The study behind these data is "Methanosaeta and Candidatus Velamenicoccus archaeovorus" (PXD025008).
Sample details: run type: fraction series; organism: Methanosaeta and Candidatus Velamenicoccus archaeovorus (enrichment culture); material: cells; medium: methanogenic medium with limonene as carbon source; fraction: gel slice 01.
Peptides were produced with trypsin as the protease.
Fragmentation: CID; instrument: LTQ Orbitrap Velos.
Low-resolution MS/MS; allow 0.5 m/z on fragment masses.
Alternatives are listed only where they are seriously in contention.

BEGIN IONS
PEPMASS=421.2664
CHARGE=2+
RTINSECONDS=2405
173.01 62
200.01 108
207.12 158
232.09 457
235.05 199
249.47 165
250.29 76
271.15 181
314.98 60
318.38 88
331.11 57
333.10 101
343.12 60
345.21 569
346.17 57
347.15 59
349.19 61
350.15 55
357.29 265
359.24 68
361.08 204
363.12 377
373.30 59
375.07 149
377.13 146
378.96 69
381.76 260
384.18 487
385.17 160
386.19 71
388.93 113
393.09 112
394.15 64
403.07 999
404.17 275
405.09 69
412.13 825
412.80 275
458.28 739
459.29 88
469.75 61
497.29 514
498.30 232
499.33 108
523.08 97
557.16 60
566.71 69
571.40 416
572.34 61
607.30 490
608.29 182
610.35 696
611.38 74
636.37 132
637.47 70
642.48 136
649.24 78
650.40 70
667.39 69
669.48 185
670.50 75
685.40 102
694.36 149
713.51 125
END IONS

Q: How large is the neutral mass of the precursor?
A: The expression (m/z − 1.00728) × 2 evaluates to 840.518 Da.

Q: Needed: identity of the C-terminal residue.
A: Residue: arginine (R).

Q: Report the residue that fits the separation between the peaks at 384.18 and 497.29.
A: Between the peaks lies a gap of 113.11, matching leucine or isoleucine (L/I), for which the residue mass is 113.08.

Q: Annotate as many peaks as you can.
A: y2 +GR at 232.09 | y3 +L at 345.21 | y4 +L at 458.28 | y5 +L at 571.40 | y6 +A at 642.48 | y7 +A at 713.51 | y7++ at 357.29 | b3 +GAA at 200.01 | b4 +A at 271.15 | b5 +L at 384.18 | b6 +L at 497.29 | b7 +L at 610.35 | b8 +G at 667.39 | p-H2O++ at 412.13 | b5 iso1 at 385.17 | y4 iso1 at 459.29 | b6 iso1 at 498.30 | y5 iso1 at 572.34 | b7 iso1 at 611.38

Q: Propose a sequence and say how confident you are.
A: GAAALLLGR - 0.99

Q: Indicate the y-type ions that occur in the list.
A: y2, y3, y4, y5, y6 and y7.